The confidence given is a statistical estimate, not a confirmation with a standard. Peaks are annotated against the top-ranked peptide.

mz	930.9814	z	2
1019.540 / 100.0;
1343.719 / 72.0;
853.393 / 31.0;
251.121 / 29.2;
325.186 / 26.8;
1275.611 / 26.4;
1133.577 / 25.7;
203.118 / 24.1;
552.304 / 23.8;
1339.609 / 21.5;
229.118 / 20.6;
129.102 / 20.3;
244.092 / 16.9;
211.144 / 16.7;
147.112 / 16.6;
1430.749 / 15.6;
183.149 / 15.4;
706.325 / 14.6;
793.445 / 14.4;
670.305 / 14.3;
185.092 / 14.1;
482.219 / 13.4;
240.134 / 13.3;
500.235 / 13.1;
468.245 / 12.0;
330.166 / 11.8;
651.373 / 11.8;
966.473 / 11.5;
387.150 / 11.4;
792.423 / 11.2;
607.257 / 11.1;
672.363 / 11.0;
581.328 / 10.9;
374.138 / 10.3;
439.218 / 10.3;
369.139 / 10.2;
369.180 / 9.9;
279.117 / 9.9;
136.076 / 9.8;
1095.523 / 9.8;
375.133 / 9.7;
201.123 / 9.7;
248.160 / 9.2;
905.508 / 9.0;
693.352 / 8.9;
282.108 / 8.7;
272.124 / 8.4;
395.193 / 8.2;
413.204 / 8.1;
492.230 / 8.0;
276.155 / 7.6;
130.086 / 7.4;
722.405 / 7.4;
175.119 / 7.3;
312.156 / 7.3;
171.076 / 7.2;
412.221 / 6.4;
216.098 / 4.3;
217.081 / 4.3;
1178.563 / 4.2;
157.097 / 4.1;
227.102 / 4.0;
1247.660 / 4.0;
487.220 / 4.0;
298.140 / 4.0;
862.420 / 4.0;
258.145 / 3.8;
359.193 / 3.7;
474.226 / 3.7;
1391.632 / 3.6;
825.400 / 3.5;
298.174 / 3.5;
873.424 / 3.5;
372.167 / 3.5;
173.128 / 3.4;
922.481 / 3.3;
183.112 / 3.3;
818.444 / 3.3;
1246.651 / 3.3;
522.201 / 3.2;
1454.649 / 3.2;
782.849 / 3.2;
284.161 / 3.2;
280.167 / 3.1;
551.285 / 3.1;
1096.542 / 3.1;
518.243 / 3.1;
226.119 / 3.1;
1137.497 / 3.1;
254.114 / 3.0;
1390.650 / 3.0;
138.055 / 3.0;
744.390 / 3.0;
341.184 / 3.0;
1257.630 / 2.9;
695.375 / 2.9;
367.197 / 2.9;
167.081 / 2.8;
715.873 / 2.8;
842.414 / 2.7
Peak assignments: 147.112 [y(1) +K], 276.155 [y(2) +E], 439.218 [y(3) +Y], 552.304 [y(4) +L], 651.373 [y(5) +V], 722.405 [y(6) +A], 793.445 [y(7) +A], 922.481 [y(8) +E], 1019.540 [y(9) +P], 1133.577 [y(10) +N], 1343.719 [y(12) +PL], 672.363 [y(12)^2+], 1430.749 [y(13) +S], 715.873 [y(13)^2+], 229.118 [b(2) +ID], 330.166 [b(3) +T], 518.243 [b(5) +TS], 129.102 [y(1)-H2O], 130.086 [y(1)-NH3], 258.145 [y(2)-H2O], 312.156 [b(3)-H2O], 413.204 [b(4)-H2O], 500.235 [b(5)-H2O], 825.400 [b(8)-NH3], 201.123 [a(2)], 157.097 [int. SP-CO], 167.081 [int. SP-H2O], 183.149 [int. PL-CO], 185.092 [int. SP], 211.144 [int. PL], 217.081 [int. DT], 227.102 [int. PE], 254.114 [int. EAA-H2O], 272.124 [int. EAA], 280.167 [int. SPL-H2O], 298.140 [int. PEA], 298.174 [int. SPL], 325.186 [int. PLN], 412.221 [int. SPLN], 468.245 [int. PEAAV], 551.285 [int. PLNPE], 581.328 [int. PEAAVL], 136.076 [immonium Y]
Sequences that fit:
- IDTTSPLNPEAAVLYEK	99%
Mods: none; Molecular formula: C83H133N19O29; Calculated mass: 1859.9517 Da; Error: -1.8 ppm; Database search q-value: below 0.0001; Protein: AKT-interacting protein (Aktip, Q64362); Species: Mus musculus; Measured neutral mass: 1859.948 Da; Residues whose order the peaks leave open: I1-D2, P6-L7

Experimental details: Sample origin: Mus musculus. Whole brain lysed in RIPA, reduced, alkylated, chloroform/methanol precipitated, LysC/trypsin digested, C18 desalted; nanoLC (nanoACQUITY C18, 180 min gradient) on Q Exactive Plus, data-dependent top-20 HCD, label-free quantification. The protease used was trypsin. The instrument in this experiment was Q Exactive Plus; ions were fragmented by HCD.